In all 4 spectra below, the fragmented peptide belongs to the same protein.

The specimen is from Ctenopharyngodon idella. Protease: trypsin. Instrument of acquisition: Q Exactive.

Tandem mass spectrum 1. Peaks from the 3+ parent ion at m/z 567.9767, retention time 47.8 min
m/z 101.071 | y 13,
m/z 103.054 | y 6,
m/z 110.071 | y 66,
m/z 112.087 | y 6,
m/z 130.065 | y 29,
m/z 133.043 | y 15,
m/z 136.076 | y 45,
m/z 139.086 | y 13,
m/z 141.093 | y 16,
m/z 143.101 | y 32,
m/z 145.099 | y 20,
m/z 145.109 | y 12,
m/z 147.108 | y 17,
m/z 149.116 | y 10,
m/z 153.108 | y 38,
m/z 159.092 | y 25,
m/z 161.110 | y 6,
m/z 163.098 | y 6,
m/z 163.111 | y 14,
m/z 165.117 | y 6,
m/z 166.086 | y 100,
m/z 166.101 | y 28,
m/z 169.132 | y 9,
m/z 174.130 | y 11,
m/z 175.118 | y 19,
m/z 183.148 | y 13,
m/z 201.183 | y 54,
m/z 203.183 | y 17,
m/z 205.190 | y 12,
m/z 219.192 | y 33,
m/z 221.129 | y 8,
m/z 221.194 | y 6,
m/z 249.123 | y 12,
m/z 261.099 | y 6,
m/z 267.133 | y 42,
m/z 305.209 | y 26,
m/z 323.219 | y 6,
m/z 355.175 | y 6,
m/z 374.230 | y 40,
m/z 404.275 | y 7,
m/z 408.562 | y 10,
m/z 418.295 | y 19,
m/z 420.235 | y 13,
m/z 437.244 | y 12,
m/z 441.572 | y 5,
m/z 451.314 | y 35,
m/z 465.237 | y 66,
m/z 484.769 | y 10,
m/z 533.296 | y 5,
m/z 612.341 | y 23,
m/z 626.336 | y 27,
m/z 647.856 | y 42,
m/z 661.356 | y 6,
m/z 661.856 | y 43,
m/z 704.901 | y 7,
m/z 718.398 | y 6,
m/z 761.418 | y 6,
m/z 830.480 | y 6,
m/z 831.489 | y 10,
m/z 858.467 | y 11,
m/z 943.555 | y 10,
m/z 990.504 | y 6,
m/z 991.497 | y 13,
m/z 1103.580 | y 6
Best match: [iTRAQ8plex]-C[Carbamidomethyl]PLHRPWALTF [0.98]
Fragment annotation: 110.071 imm. H, 112.087 imm. R-17, 133.043 imm. C(cam), 159.092 imm. W, 166.086 y1, 249.123 y2-18, 267.133 y2, 305.209 whole tag, 355.175 internal-PWA, 437.244 a1, 465.237 b1, 484.769 b5^2, 533.296 b6^2, 626.336 b7^2, 661.856 b8^2, 718.398 b9^2

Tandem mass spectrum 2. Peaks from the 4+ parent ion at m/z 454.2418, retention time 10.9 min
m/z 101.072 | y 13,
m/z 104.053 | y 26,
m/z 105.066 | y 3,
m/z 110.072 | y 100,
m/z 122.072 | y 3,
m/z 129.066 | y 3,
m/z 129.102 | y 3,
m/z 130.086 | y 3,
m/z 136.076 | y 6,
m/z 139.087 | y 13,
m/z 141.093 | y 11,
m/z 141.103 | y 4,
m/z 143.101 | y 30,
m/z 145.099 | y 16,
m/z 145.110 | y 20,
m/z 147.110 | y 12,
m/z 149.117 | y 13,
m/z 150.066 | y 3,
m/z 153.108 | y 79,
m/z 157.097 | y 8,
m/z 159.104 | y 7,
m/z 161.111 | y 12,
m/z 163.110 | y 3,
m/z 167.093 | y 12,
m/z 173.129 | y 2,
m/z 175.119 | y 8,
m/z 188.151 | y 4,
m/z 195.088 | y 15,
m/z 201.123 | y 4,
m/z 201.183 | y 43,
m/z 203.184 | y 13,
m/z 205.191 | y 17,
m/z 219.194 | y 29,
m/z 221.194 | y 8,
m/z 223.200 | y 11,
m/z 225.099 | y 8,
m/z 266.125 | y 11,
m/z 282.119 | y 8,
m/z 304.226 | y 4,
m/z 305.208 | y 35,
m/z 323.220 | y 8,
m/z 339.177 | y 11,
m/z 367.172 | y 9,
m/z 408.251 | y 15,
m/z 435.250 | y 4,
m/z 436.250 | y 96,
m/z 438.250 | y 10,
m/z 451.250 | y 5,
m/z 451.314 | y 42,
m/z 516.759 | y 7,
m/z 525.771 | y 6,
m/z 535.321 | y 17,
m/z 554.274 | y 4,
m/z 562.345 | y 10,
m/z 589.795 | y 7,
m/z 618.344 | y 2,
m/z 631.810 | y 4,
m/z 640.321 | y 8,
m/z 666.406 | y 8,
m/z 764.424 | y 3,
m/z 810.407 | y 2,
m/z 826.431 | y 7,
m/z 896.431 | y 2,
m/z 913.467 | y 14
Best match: [iTRAQ8plex]-MVTAGHSC[Carbamidomethyl]SQK[iTRAQ8plex] [0.99]
Fragment annotation: 101.072 imm. Q, 104.053 imm. M, 110.072 imm. H, 129.066 internal-AG, 167.093 internal-GH-28, 173.129 internal-VT-28, 195.088 internal-GH, 201.123 internal-VT, 225.099 internal-HS, 266.125 internal-AGH, 282.119 internal-GHS, 367.172 internal-TAGH, 408.251 a1, 436.250 b1, 451.250 b6^2, 451.314 y1, 516.759 y6-18^2, 525.771 y6^2, 535.321 b2, 554.274 y7^2, 562.345 y2-17, 589.795 y8^2, 631.810 y9-17^2, 640.321 y9^2, 666.406 y3, 764.424 b5, 826.431 y4, 896.431 y5-17, 913.467 y5

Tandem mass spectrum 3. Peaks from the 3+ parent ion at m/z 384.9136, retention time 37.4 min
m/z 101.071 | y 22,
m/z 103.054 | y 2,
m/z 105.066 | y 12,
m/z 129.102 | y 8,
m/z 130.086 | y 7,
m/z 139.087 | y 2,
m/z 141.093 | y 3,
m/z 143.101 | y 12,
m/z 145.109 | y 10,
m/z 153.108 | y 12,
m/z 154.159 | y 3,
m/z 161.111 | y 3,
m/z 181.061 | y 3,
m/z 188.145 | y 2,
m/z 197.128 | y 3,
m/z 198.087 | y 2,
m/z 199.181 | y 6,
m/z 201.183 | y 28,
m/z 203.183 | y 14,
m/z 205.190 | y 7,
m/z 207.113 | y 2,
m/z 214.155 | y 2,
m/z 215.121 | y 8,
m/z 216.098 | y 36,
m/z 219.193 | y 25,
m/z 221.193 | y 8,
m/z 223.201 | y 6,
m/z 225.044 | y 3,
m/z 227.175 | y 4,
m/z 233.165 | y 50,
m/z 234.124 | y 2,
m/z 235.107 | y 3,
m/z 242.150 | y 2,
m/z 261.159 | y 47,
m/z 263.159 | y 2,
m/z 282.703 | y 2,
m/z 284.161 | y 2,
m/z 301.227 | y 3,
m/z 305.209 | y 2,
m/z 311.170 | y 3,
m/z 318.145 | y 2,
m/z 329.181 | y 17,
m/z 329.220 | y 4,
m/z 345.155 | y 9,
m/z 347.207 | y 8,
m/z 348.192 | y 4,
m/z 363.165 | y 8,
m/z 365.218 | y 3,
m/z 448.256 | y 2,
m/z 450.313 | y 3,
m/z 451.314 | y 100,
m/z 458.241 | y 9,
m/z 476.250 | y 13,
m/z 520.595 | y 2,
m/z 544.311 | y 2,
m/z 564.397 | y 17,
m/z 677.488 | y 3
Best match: LFSQLLK[iTRAQ8plex] [0.95]
Fragment annotation: 101.071 imm. Q, 198.087 internal-SQ-18, 199.181 internal-LL-28, 207.113 internal-FS-28, 214.155 internal-QL-28, 216.098 internal-SQ, 227.175 internal-LL, 233.165 a2, 235.107 internal-FS, 242.150 internal-QL, 261.159 b2, 282.703 y2^2, 311.170 internal-SQL-18, 329.181 internal-SQL, 345.155 internal-FSQ-18, 348.192 b3, 363.165 internal-FSQ, 448.256 a4, 451.314 y1, 458.241 b4-18, 476.250 b4, 564.397 y2, 677.488 y3

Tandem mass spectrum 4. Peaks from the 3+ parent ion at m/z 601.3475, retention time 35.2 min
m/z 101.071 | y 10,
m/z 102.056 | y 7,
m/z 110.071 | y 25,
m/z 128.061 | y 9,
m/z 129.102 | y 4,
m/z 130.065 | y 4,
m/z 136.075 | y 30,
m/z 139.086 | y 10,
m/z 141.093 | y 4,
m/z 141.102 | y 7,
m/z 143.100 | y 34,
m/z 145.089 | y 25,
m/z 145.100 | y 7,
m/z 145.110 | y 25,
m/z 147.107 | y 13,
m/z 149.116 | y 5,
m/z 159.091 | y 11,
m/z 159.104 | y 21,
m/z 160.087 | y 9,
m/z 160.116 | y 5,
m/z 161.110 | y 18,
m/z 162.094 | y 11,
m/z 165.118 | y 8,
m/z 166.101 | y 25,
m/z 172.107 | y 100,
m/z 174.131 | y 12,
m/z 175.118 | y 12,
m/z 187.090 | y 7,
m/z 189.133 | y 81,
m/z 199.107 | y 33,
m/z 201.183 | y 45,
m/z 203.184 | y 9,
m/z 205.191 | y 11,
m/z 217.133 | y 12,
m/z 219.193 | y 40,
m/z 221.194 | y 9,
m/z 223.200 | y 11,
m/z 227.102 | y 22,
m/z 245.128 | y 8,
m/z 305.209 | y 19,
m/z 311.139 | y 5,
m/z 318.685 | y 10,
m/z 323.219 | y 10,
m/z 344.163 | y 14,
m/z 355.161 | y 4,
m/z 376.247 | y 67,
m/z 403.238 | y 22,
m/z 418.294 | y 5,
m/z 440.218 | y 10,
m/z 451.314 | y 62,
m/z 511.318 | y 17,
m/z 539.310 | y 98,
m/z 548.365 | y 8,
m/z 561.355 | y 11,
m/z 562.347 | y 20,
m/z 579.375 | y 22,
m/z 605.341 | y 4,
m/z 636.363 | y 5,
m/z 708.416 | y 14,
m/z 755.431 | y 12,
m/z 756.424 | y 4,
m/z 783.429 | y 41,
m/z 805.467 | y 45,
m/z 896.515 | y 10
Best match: [iTRAQ8plex]-AYPFLTPEQK[iTRAQ8plex] [0.99]
Fragment annotation: 101.071 imm. Q, 102.056 imm. E, 136.075 imm. Y, 305.209 whole tag, 355.161 internal-PEQ, 376.247 b1, 403.238 y4^2, 451.314 y1, 511.318 a2, 539.310 b2, 562.347 y2-17, 579.375 y2, 636.363 b3, 708.416 y3, 755.431 a4, 783.429 b4, 805.467 y4, 896.515 b5

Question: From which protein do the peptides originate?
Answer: Fructose-bisphosphate aldolase (A0A162BDB6).

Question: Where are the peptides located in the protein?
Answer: AYPFLTPEQK (4-13), LFSQLLK (93-99), MVTAGHSCSQK (233-243), CPLHRPWALTF (290-300).

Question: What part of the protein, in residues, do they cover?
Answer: The covered part amounts to 39 of 364 residues (11%).